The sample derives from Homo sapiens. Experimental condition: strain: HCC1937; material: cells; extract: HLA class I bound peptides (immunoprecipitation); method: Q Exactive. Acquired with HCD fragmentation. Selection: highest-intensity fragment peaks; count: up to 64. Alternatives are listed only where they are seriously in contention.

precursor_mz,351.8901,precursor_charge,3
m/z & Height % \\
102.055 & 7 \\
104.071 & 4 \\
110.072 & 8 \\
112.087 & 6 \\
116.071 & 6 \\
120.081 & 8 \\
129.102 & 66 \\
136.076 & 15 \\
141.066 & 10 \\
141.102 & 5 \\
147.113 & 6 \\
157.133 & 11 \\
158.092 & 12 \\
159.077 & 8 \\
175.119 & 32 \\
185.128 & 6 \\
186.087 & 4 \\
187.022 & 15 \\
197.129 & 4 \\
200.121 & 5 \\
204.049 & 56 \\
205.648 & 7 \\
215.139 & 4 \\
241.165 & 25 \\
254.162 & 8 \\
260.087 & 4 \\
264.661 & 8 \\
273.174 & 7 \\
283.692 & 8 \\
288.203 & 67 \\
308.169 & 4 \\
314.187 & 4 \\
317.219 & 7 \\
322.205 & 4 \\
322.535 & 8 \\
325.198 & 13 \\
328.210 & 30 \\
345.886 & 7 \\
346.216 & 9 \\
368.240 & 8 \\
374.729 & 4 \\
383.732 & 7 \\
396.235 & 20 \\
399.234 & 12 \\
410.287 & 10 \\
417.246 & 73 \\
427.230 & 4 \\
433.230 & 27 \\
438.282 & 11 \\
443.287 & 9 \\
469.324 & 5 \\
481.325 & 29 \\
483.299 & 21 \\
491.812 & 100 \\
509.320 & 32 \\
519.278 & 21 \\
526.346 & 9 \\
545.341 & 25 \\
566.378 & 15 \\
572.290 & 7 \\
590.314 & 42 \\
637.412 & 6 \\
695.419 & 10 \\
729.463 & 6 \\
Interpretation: APRALKEIR
Posterior probability: 0.99
Modifications: none
Molecular formula: C46H84N16O12
Explained intensity: 61%
Bond coverage: 8 of 8
Protein match: Large ribosomal subunit protein eL31 (RPL31, P62899)
Organism: Homo sapiens
Measured neutral mass: 1052.648 Da
Assigned peaks: 102.055: immonium E, 112.087: immonium R-NH3, 141.102: a2, 157.133: internal-AL-CO, 158.092: y1-NH3, 175.119: y1, 185.128: internal-AL, 200.121: y3-H2O^2, 254.162: internal-PR, 264.661: y4-NH3^2, 273.174: y4^2, 288.203: y2, 308.169: b3-NH3, 325.198: b3, 328.210: y8^3, 345.886: precursor-H2O^3, 346.216: precursor-NH3^3, 368.240: a4, 374.729: b7-H2O^2, 383.732: b7^2, 396.235: b4, 399.234: y3-H2O, 417.246: y3, 438.282: internal-PRAL, 443.287: y7^2, 469.324: internal-RALK, 481.325: a5, 483.299: y8-NH3^2, 491.812: y8^2, 509.320: b5, 545.341: y4, 566.378: internal-PRALK, 637.412: b6, 695.419: internal-PRALKE, 729.463: y6